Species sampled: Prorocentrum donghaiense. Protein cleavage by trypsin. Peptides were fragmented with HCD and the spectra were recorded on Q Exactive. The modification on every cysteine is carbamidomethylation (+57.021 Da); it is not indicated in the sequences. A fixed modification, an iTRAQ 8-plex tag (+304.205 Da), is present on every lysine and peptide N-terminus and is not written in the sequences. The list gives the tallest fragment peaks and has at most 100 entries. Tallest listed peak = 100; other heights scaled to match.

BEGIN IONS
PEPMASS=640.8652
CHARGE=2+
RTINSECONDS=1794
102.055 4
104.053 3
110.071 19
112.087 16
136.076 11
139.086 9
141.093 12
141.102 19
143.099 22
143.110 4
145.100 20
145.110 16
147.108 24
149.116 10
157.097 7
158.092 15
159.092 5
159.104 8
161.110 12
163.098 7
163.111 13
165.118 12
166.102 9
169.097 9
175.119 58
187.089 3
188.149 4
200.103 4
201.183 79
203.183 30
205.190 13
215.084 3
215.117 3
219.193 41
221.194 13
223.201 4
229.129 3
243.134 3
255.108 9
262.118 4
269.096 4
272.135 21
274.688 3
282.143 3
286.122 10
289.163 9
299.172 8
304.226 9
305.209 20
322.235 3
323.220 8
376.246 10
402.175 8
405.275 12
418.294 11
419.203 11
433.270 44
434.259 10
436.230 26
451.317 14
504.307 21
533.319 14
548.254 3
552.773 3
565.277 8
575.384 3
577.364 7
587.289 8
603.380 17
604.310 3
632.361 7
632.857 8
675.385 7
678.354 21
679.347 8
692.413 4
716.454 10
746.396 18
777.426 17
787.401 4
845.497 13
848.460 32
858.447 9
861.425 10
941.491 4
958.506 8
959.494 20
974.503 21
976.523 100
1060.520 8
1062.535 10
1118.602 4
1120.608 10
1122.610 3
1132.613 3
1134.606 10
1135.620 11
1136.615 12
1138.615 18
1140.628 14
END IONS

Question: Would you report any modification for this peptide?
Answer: Negative.

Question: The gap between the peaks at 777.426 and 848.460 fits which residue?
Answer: The gap equals 71.034 and corresponds to alanine (A), which has a residue mass of 71.037.

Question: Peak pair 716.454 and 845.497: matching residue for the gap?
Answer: The separation is 129.043, consistent with glutamate (E) at residue mass 129.043.

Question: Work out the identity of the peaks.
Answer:
* 175.119 = y1 +R
* 289.163 = y2 +N
* 436.230 = y3 +F
* 565.277 = y4 +E
* 678.354 = y5 +L
* 777.426 = y6 +V
* 848.460 = y7 +A
* 433.270 = b1 +Q
* 504.307 = b2 +A
* 603.380 = b3 +V
* 716.454 = b4 +L
* 845.497 = b5 +E
* 158.092 = y1-NH3
* 272.135 = y2-NH3
* 419.203 = y3-NH3
* 548.254 = y4-NH3
* 405.275 = a1
* 575.384 = a3
* 632.361 = parent-NH3++
* 102.055 = imm E
* 112.087 = imm R-NH3
* 632.857 = parent-NH3++ 13C

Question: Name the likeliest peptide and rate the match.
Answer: QAVLEFNR (confident, 99%)

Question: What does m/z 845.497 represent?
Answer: m/z: 845.497 | Ion: b5 | Description: the first 5 residues (QAVLE), charge 1+

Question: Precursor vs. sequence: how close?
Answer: The calculated m/z comes out at 640.8668, for an error of -2.6 ppm.